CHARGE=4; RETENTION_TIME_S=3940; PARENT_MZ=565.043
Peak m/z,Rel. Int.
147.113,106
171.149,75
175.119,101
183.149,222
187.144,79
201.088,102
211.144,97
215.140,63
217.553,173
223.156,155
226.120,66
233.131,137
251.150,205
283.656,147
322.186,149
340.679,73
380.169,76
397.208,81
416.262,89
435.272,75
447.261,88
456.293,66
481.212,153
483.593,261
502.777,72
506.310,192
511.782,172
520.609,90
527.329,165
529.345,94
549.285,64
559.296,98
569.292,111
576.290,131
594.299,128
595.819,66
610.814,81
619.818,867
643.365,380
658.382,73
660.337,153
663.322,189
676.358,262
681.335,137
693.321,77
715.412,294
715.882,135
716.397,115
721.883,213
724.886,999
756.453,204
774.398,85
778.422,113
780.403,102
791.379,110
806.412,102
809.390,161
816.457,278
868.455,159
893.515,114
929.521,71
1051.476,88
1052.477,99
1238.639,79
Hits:
1) NQHTLSQPLTDEHLHALFR	0.99
Modifications: none | Calculated monoisotopic mass: 2256.1400 Da | Intensity explained: 65% | Bonds covered: 16 of 18 | Protein match: EPM2A interacting protein 1 (EPM2AIP1, A0AAA9T2N9) | Measured neutral mass: 2256.143 Da | Order not shown by the fragments: N1-H3
Assignments: y1 (175.119) | PL-CO internal (183.149) | TL-CO internal (187.144) | PL internal (211.144) | TL internal (215.140) | HL-CO internal (223.156) | QP internal (226.120) | HL internal (251.150) | y2 (322.186) | b3 (380.169) | y3 (435.272) | y7++ (447.261) | b4 (481.212) | y12+++ (483.593) | y8-H2O++ (502.777) | y4 (506.310) | y8++ (511.782) | y9++ (569.292) | b5-H2O (576.290) | b5 (594.299) | y10-H2O++ (610.814) | y10++ (619.818) | y5 (643.365) | b6-H2O (663.322) | y11++ (676.358) | b6 (681.335) | PLTDEH internal (693.321) | y12-H2O++ (715.882) | y12++ (724.886) | y6 (756.453) | y13-NH3++ (780.403) | b7-H2O (791.379) | b7 (809.390) | y7 (893.515) | y10 (1238.639)

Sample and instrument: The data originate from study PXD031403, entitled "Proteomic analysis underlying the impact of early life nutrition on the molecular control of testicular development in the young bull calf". Sample species: Bos taurus. Conditions of this sample: material: testes parenchyma. Digest: trypsin. Fragmentation by HCD; spectra measured on Q Exactive.